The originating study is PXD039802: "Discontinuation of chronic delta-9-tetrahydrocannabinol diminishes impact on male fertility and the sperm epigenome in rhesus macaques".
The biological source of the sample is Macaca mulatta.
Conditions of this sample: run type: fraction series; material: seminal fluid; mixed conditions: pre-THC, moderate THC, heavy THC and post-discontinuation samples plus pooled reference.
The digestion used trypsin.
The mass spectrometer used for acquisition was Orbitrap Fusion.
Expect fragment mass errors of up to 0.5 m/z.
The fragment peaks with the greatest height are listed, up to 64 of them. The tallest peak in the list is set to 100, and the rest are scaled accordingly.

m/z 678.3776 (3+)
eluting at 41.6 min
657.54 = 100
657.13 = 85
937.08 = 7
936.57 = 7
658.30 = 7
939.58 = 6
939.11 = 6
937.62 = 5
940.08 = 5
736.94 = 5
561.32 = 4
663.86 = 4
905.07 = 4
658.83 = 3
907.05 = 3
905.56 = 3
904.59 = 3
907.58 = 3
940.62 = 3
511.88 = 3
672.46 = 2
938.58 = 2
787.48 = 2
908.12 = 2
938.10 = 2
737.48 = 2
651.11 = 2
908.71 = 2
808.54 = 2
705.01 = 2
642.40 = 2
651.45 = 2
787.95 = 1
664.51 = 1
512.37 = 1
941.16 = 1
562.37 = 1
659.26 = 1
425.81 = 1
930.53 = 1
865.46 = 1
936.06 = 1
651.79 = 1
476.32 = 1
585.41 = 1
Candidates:
  [TMTpro]-LK[TMTpro]TAM[Oxidation]SSETPTSR (prob. 90%)
Modifications: a TMTpro tag on the N-terminus, a TMTpro tag on K2 and oxidation on M5
Precursor error: -0.5 ppm
Share of listed intensity explained: 4%
Backbone bonds with an ion: 2 of 12
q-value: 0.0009
Residues the ladder does not order: L1-E8, P10-R13
Fragment matches: 561.32 -> y5 | 736.94 -> b8^2 | 787.48 -> b9^2 | 562.37 -> y5 M+1